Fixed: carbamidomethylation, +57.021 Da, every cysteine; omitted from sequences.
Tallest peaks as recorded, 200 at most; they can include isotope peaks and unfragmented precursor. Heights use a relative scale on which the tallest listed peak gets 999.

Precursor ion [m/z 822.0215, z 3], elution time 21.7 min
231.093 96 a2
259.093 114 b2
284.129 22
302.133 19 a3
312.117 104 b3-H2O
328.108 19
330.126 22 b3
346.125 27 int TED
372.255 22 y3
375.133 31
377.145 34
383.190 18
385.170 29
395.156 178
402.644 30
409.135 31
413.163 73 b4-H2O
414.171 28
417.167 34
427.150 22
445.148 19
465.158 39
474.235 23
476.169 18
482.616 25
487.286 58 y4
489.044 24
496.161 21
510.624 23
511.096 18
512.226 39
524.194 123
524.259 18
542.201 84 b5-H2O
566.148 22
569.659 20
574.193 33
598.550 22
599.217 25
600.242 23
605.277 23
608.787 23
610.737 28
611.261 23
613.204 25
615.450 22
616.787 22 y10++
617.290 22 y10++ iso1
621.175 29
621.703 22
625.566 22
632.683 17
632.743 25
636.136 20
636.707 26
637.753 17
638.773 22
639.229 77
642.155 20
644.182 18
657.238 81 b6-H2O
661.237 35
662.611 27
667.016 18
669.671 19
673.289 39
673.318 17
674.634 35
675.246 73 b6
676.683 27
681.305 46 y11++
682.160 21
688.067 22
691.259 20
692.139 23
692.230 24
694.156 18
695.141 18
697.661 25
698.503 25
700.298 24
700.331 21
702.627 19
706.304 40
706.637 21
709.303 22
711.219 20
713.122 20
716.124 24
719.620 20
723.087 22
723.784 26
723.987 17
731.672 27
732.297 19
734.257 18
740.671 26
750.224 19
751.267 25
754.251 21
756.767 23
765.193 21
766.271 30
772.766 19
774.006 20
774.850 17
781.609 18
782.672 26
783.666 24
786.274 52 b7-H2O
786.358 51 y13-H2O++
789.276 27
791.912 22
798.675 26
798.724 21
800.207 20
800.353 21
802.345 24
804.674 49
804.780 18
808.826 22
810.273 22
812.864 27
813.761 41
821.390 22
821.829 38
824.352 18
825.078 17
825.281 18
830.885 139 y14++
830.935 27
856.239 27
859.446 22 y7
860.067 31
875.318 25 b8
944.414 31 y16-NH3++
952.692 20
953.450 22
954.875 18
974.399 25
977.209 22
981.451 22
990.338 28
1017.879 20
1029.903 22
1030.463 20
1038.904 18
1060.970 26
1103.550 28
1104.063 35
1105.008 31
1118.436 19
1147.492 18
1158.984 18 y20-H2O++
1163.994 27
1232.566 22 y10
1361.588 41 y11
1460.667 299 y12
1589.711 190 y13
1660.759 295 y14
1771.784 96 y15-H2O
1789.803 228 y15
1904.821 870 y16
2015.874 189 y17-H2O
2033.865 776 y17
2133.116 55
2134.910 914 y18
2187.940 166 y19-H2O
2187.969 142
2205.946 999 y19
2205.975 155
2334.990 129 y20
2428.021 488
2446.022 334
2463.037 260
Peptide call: EEATEDEAEVEEEDEDKDKPK
Assignment confidence: very strong, 99%
Modifications: none; Chemical formula: C99H154N24O49; Theoretical neutral mass: 2463.0296 Da; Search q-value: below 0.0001; Observed mass: 2463.043 Da; Stretches of unproven order: E12-D14, E15-K17, K19-K21

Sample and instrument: The protease here was trypsin. Instrument used: timsTOF Pro.